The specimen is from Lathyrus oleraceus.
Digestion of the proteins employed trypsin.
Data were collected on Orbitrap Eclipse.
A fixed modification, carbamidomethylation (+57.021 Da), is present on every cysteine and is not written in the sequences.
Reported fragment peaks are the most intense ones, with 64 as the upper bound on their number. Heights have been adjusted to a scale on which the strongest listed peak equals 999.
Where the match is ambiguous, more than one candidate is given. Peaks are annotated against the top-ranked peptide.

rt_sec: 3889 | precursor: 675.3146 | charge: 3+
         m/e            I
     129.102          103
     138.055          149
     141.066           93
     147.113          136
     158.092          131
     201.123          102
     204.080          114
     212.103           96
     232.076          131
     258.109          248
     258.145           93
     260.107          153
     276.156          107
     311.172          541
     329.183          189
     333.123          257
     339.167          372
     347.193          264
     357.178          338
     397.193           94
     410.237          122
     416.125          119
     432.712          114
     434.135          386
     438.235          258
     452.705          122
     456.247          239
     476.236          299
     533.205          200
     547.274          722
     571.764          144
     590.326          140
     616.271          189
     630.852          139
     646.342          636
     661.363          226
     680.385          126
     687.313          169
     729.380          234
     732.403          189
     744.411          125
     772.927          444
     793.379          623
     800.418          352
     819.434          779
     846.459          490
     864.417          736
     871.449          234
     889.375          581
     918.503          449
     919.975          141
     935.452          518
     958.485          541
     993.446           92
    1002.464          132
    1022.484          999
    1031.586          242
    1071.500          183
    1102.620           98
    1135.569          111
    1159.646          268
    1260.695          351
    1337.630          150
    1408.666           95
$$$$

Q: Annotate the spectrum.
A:
147.113,y1 +K
276.156,y2 +E
347.193,y3 +A
476.236,y4 +E
547.274,y5 +A
646.342,y6 +V
793.379,y7 +M(+15.99)
397.193,y7++
864.417,y8 +A
432.712,y8++
935.452,y9 +A
1022.484,y10 +S
1135.569,y11 +I
1337.630,y13 +SD
1408.666,y14 +A
258.109,b3 +EGA
357.178,b4 +V
456.247,b5 +V
687.313,b7 +CA
889.375,b9 +SD
1002.464,b10 +I
129.102,y1-H2O
258.145,y2-H2O
329.183,y3-H2O
729.380,y7-CH4SO
800.418,y8-CH4SO
871.449,y9-CH4SO
958.485,y10-CH4SO
339.167,b4-H2O
438.235,b5-H2O
201.123,internal IS
204.080,internal CA-CO
232.076,internal CA
260.107,internal VC
434.135,internal CASD

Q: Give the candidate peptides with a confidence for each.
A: EGAVVCASDISAAM(+15.99)VAEAEK (0.99)
Probable co-eluting peptide: NAM(+15.99)FGGAVTGALVSAASNNKK, 3+, precursor 675.35. Ions: b3 333.123, y5 590.326, y6 661.363, y7 732.403, y8 819.434, y9 918.503, b11 993.446, y10 1031.586, y11 1102.620, y12 1159.646, y13 1260.695